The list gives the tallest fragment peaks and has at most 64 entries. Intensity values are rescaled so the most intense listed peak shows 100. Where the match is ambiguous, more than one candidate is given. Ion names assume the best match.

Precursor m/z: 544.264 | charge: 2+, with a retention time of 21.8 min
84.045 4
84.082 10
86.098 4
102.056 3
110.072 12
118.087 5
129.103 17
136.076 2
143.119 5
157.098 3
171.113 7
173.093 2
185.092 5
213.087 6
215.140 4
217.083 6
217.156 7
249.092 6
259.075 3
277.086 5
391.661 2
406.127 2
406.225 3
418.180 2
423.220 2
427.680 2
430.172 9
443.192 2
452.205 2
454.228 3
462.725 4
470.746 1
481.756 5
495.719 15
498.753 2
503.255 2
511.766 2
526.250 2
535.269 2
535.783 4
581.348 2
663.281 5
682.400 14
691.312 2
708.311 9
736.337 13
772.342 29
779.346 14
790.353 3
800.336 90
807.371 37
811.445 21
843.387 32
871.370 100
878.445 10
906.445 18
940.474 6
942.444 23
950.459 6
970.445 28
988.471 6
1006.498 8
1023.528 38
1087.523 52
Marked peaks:
ion	m/z
b7	871.370
b6	800.336
precursor	1087.523
b7-CH4SO	807.371
a6	772.342
b8	970.445
a8	942.444
y7	811.445
b8-CH4SO	906.445
y6	682.400
b6-CH4SO	736.337
H immonium	110.072
internal AV	171.113
y2	217.156
y8	940.474
b2-CH4SO	213.087
a2	249.092
b5	663.281
b2	277.086
internal AV-CO	143.119
y1	118.087
E-H2O immonium	84.045
E immonium	102.056
b2-H2O	259.075
y7^2+	406.225
b3	406.127
y5	581.348
b6-H2O^2+	391.661
b7-NH3^2+	427.680
y8^2+	470.746
Possible identities: {"M[Oxidation]EETRHAVV": "99%"}
Chemical formula: C44H74N14O16S; Matched intensity: 68%; Bonds covered: 8 of 8; Source protein: Copine-2 (CPNE2, Q96FN4); Residues: 450-458; Protein's organism: Homo sapiens; Measured neutral mass: 1086.513 Da; Residues whose order the peaks leave open: none

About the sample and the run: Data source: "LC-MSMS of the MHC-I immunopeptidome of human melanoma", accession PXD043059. The biological material was derived from Homo sapiens. Sample conditions: extract: MHC class I immunoprecipitated peptides. The peptides under study were measured in the absence of a protease digestion step. Tandem mass spectra were obtained on orbitrap.